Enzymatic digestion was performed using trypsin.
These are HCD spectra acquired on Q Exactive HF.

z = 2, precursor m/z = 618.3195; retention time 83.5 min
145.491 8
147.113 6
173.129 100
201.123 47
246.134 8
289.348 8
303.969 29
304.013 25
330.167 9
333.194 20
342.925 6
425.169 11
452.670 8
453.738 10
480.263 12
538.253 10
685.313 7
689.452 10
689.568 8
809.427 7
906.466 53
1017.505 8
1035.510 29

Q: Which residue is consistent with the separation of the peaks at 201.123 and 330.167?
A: A residue mass of 129.043, that of glutamate (E), matches the observed gap of 129.044.

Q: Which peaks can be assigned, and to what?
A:
147.113: y1 +K
333.194: y2 +W
480.263: y3 +F
809.427: y6 +TDL
906.466: y7 +P
453.738: y7++
1035.510: y8 +E
201.123: b2 +TV
330.167: b3 +E
1017.505: y8-H2O
173.129: a2

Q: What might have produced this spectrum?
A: TVEPTDLFWK
Confidence: firm, 99%
Not ruled out: none

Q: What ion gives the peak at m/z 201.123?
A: Ion: b2. m/z: 201.123. Corresponds to the first 2 residues (TV), charge 1+.

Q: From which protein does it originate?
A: Methanethiol oxidase (selenbp1, Q6PHD9), residues 121 to 130.